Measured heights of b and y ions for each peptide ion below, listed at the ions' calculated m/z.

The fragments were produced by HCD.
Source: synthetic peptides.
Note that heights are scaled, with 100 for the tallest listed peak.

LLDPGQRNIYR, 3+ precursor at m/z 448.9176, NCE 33
175.119 5 y1
227.175 4 b2
338.182 1 y2
342.202 2 b3
425.238 1 y6 2+
451.266 1 y3
453.749 1 y7 2+
502.275 100 y8 2+
559.789 7 y9 2+
565.309 1 y4
585.817 1 b10 2+
616.331 6 y10 2+

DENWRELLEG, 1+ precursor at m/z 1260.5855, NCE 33
245.077 17 b2
359.120 29 b3
545.199 8 b4
701.300 30 b5
716.394 8 y6
830.343 15 b6
902.473 14 y7
943.427 7 b7
1016.516 34 y8
1056.511 7 b8
1145.559 100 y9
1185.553 45 b9

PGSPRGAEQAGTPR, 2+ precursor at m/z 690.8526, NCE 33
155.081 64 b2
272.172 100 y2
495.267 63 b5
570.299 95 y11 2+
629.337 82 y6
752.369 66 b8
886.438 92 y9
1109.533 89 b12

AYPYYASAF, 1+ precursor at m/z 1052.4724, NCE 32
166.086 8 y1
235.108 37 b2
237.123 6 y2
324.155 6 y3
332.160 43 b3
395.193 2 y4
495.224 100 b4
558.256 5 y5
658.287 10 b5
721.319 1 y6
729.324 5 b6
816.356 2 b7
818.372 13 y7

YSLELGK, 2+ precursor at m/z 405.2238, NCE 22
147.113 3 y1
204.134 10 y2
251.103 35 b2
280.176 3 y5 2+
317.218 14 y3
323.692 1 y6 2+
364.187 1 b3
446.261 17 y4
493.229 2 b4
559.345 81 y5
606.313 1 b5
646.377 100 y6

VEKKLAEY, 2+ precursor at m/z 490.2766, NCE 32
182.081 94 y1
229.118 49 b2
311.124 8 y2
335.218 3 b6 2+
357.213 4 b3
376.221 13 y6 2+
382.161 3 y3
399.740 15 b7 2+
440.742 24 y7 2+
485.308 7 b4
495.245 4 y4
598.392 14 b5
623.340 37 y5
669.429 16 b6
751.435 100 y6
798.472 20 b7
880.477 47 y7

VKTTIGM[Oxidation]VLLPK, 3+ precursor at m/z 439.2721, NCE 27
147.113 11 y1
228.171 12 b2
235.670 5 y4 2+
244.166 100 y2
285.205 3 y5 2+
357.250 33 y3
358.722 7 y6 2+
374.207 7 b7 2+
387.233 7 y7 2+
423.741 2 b8 2+
430.266 9 b4
443.775 5 y8 2+
470.334 42 y4
543.350 6 b5
569.402 48 y5
600.372 19 b6
608.870 24 y11 2+
716.438 9 y6
747.407 17 b7
773.459 27 y7
846.475 12 b8
886.543 5 y8
959.559 3 b9
987.591 1 y9

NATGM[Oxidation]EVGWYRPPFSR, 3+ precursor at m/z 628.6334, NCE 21
175.119 1 y1
186.087 22 b2
287.135 6 b3
461.748 3 y7 2+
554.788 2 y8 2+
583.299 12 y9 2+
603.325 2 y5
632.833 6 y10 2+
697.354 7 y11 2+
719.303 2 b7
770.872 10 y12 2+
799.383 69 y13 2+
849.906 100 y14 2+
885.425 4 y15 2+

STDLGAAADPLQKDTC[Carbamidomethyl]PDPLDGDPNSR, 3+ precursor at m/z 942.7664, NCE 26
175.119 8 y1
189.087 9 b2
304.114 65 b3
417.198 13 b4
473.247 93 y4
485.733 29 y9 2+
543.247 7 y10 2+
545.257 27 b6
591.773 34 y11 2+
616.294 20 b7
645.295 44 y6
671.788 16 y12 2+
687.331 12 b8
742.865 7 b15 2+
760.322 22 y7
802.358 15 b9
822.880 6 b16 2+
843.873 10 y15 2+
873.406 10 y8
899.411 14 b10
970.459 100 y9
1012.495 9 b11
1012.971 97 y18 2+
1070.484 28 y19 2+
1085.486 12 y10
1106.003 28 y20 2+
1141.521 33 y21 2+
1177.040 14 y22 2+
1177.526 26 b23 2+
1182.539 55 y11
1205.551 52 y23 2+
1342.569 10 y12
1383.675 7 b14
1443.617 8 y13
1558.644 6 y14

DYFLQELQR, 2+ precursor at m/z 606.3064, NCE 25
175.119 14 y1
279.098 80 b2
303.178 16 y2
337.185 5 y5 2+
393.727 5 y6 2+
416.262 17 y3
426.166 67 b3
467.261 36 y7 2+
539.250 12 b4
545.304 41 y4
548.793 3 y8 2+
667.309 3 b5
673.363 100 y5
786.447 77 y6
796.351 5 b6
909.435 2 b7
933.515 54 y7
1037.494 1 b8

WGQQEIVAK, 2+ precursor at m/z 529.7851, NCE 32
147.113 32 y1
218.150 59 y2
244.108 17 b2
317.218 36 y3
372.167 10 b3
408.235 4 y7 2+
430.302 24 y4
500.225 2 b4
559.345 21 y5
629.268 4 b5
687.404 33 y6
742.352 3 b6
815.462 21 y7
841.420 2 b7
872.484 100 y8
912.457 1 b8

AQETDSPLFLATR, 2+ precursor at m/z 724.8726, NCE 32
175.119 11 y1
200.103 100 b2
276.167 11 y2
329.146 23 b3
347.204 30 y3
409.250 7 y7 2+
430.193 4 b4
452.766 2 y8 2+
460.288 27 y4
545.220 3 b5
607.356 23 y5
632.252 2 b6
689.354 1 y12 2+
720.440 8 y6
817.493 86 y7
842.389 1 b8
904.525 73 y8
989.457 1 b9
1019.552 47 y9
1120.600 65 y10
1249.642 83 y11

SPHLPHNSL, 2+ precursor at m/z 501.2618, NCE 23
110.071 3 imm. H
185.092 3 b2
322.151 3 b3
333.177 2 y3
392.198 9 b7 2+
409.219 100 y7 2+
435.235 6 b4
435.714 14 b8 2+
457.746 5 y8 2+
470.236 2 y4
567.289 9 y5
669.347 4 b6
680.373 6 y6
817.432 5 y7